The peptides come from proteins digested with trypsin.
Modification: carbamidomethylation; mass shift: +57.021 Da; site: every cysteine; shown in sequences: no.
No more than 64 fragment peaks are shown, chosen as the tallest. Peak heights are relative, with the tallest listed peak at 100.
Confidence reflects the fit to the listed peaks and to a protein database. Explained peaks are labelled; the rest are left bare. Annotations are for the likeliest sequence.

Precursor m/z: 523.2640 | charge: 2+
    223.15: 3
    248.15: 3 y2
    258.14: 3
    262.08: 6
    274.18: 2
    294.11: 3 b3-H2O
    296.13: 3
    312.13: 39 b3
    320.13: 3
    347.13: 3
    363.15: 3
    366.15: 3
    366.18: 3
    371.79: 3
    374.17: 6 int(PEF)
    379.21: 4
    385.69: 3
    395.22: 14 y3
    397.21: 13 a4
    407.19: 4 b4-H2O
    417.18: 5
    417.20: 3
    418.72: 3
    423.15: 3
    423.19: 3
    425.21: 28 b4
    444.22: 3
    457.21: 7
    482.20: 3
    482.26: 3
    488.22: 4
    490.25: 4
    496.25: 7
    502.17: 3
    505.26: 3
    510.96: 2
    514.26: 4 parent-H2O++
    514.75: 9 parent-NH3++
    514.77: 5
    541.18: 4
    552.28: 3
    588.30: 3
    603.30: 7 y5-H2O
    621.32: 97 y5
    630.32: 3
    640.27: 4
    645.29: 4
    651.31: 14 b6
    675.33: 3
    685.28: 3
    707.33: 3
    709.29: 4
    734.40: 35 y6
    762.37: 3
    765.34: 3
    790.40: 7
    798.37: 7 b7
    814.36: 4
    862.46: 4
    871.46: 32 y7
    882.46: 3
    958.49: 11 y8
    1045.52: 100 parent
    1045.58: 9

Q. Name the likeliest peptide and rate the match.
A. SSHIPEFTK (prob. 99%)

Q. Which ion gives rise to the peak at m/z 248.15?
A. Identity of m/z 248.15: y2 - the last 2 residues (TK), charge 1+.

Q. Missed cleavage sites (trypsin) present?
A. No missed sites.

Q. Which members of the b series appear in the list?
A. b3, b4, b6 and b7.

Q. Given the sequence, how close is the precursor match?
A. -10.1 ppm, based on a calculated m/z of 523.2693.